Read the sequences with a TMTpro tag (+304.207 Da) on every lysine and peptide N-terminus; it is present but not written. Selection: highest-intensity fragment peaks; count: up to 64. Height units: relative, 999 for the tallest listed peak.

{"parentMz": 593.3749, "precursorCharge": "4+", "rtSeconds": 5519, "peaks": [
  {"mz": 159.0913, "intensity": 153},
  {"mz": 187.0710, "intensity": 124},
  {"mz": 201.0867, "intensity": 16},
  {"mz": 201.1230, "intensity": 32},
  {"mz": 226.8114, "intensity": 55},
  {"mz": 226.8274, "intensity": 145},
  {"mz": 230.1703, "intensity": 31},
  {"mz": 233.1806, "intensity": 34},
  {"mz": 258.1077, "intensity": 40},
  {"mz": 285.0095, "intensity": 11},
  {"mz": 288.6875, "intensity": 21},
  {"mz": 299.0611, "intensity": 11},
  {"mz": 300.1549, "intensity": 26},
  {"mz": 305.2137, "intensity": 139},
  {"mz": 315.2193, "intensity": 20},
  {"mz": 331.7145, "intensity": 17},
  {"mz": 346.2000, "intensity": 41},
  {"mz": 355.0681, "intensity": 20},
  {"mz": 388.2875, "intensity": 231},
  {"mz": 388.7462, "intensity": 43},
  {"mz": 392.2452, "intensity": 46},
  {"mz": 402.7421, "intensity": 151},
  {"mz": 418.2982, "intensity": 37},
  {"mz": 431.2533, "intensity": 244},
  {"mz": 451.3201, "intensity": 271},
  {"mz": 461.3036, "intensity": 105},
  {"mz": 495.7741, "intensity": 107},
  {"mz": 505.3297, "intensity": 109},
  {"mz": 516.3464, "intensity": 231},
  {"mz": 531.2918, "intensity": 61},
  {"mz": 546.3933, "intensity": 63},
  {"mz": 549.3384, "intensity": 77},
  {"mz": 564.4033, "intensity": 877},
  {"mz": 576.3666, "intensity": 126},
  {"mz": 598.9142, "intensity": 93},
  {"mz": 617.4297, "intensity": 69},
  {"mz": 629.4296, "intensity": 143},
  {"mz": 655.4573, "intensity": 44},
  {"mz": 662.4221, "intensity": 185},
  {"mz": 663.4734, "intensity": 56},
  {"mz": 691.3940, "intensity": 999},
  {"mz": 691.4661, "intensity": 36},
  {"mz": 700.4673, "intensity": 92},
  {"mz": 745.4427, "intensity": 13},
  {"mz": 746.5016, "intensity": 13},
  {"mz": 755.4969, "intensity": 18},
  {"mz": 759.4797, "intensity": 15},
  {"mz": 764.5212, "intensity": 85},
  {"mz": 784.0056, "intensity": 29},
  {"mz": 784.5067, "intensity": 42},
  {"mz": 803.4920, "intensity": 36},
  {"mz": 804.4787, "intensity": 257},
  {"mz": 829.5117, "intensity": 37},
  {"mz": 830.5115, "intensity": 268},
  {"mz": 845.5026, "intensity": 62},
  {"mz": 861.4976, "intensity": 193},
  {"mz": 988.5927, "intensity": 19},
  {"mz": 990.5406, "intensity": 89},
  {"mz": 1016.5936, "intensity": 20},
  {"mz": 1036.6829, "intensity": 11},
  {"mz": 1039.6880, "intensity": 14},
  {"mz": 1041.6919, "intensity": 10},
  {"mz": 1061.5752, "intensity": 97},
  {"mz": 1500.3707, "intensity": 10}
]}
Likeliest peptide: SLADIGEALKTVLK
How sure: very high, 99%
Modified residues: only the fixed ones
Theoretical neutral mass: 2369.4715 Da
Matched intensity: 59%
Precursor neutral mass: 2369.470 Da
Annotation:
187.0710 → internal AD
201.0867 → internal EA
201.1230 → internal TV
258.1077 → internal GEA
300.1549 → internal LAD
305.2137 → tag ion
392.2452 → b1
451.3201 → y1
505.3297 → b2
546.3933 → y2-H2O
564.4033 → y2
576.3666 → b3
598.9142 → y5++
617.4297 → internal ALK
655.4573 → y6++
663.4734 → y3
691.3940 → b4
746.5016 → y4-H2O
755.4969 → y8++
764.5212 → y4
784.0056 → y9++
784.5067 → y9++ isotope
804.4787 → b5
845.5026 → b11-H2O++
861.4976 → b6
990.5406 → b7
1061.5752 → b8

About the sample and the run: The protein sample was treated with trypsin for digestion. Analysis was carried out on Orbitrap Fusion Lumos.